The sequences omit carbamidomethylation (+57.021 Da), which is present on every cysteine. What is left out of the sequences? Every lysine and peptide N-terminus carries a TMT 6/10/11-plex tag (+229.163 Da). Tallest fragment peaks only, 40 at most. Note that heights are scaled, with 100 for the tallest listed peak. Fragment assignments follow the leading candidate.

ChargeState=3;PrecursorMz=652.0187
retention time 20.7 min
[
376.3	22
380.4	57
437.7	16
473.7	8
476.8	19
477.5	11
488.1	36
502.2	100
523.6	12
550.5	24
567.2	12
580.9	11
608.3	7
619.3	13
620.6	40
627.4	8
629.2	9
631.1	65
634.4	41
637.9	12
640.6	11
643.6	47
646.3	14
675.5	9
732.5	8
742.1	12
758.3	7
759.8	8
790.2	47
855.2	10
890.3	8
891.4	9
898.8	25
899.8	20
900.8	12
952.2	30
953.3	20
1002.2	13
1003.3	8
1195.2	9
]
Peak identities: 376.3 y3; 758.3 y7; 855.2 y8; 952.2 y9; 476.8 y9^2; 1195.2 y11; 380.4 b3^2; 1002.2 b5; 502.2 b5^2; 627.4 b8^2; 732.5 b10^2; 790.2 b11^2; 890.3 b13^2; 953.3 y9+i; 1003.3 b5+i
Assignment: GKDNEPPGPIDNSR
Certainty: very strong
Precursor error: +1.1 ppm
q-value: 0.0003
From protein: Ubiquitin carboxyl-terminal hydrolase 20 (USP20, Q9Y2K6)
Location: 834-847
Observed mass: 1953.034 Da
Order not shown by the fragments: G1-D3, N4-E5, P9-I10, N12-S13

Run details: Sample: Homo sapiens. Experimental condition: run type: fraction series; material: hiPSC-derived pancreatic endocrine cells and adult pancreatic islets (mixed in TMT pool); extract: basic pH reversed-phase peptide fraction. The proteins had been digested by trypsin. Peptides were fragmented with CID and the spectra were recorded on Orbitrap Fusion. The fragment scans are low resolution (about ±0.5 m/z).